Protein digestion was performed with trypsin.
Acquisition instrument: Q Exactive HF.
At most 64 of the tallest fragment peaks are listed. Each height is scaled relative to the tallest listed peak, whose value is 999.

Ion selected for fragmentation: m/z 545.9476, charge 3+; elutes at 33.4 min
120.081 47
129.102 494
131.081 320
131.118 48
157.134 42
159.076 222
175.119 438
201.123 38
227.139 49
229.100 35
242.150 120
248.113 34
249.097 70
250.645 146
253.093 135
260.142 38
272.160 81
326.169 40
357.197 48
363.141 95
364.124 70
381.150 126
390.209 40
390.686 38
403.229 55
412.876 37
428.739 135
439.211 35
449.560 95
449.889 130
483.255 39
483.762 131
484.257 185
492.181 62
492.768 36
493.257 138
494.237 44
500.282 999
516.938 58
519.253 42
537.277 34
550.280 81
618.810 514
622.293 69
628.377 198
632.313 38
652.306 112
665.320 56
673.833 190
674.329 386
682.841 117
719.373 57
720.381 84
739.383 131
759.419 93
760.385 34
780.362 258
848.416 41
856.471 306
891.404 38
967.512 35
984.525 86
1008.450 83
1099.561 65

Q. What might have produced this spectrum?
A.
  SAIQHDQPMKPLDR (high)

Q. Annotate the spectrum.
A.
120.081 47 ?
129.102 494 ?
131.081 320 a2
131.118 48 ?
157.134 42 ?
159.076 222 b2
175.119 438 y1
201.123 38 ?
227.139 49 ?
229.100 35 internal PM
242.150 120 internal IQ
248.113 34 ?
249.097 70 ?
250.645 146 y4++
253.093 135 internal HD
260.142 38 internal MK
272.160 81 b3
326.169 40 internal PLD
357.197 48 internal PMK
363.141 95 ?
364.124 70 ?
381.150 126 internal QHD
390.209 40 ?
390.686 38 b7++
403.229 55 y3
412.876 37 ?
428.739 135 y7++
439.211 35 b8++
449.560 95 ?
449.889 130 ?
483.255 39 y4-NH3
483.762 131 y8-H2O++
484.257 185 y8-NH3++
492.181 62 ?
492.768 36 y8++
493.257 138 y12+++
494.237 44 internal IQHD
500.282 999 y4
516.938 58 y13+++
519.253 42 ?
537.277 34 b5
550.280 81 y9++
618.810 514 y10++
622.293 69 ?
628.377 198 y5
632.313 38 ?
652.306 112 b6
665.320 56 ?
673.833 190 y11-H2O++
674.329 386 y11-NH3++
682.841 117 y11++
719.373 57 ?
720.381 84 ?
739.383 131 y12++
759.419 93 y6
760.385 34 ?
780.362 258 b7
848.416 41 ?
856.471 306 y7
891.404 38 ?
967.512 35 y8-NH3
984.525 86 y8
1008.450 83 b9
1099.561 65 y9